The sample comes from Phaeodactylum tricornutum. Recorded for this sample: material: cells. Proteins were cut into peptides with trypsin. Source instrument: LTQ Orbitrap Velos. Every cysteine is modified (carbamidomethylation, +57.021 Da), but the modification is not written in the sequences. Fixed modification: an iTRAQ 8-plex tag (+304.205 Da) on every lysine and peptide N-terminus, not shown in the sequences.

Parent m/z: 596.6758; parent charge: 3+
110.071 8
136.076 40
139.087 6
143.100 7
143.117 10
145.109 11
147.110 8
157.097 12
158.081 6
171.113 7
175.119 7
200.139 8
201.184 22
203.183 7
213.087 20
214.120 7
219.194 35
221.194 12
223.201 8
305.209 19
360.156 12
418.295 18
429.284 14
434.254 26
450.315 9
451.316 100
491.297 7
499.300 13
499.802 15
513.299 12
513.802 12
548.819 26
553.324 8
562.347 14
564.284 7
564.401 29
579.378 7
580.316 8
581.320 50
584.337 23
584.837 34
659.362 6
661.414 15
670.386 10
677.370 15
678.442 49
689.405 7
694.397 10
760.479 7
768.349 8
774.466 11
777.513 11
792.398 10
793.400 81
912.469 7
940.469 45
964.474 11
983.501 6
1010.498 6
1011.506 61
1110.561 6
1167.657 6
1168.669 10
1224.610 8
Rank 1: EFPDFAVNLK (99%)
Mods: only the fixed ones
Molecular formula: C70[13C]14H130N18[15N]2O22
Precursor mass error: -1.3 ppm
Backbone bonds with an ion: 8 of 9
From protein: S1 motif domain-containing protein (PHATRDRAFT_47879, B7G582)
Protein positions: 1186-1195
Precursor neutral mass: 1787.006 Da
Residues the ladder does not order: P3-D4
Peak assignments:
mz,ion
451.316,y1+
564.401,y2+
678.442,y3+
777.513,y4+
434.254,b1+
581.320,b2+
793.400,b4+
940.469,b5+
1011.506,b6+
1224.610,b8+
661.414,y3-NH3+
760.479,y4-NH3+
553.324,a2+
912.469,a5+
143.117,int. AV-CO
171.113,int. AV
213.087,int. PD
214.120,int. VN
360.156,int. FPD
305.209,whole tag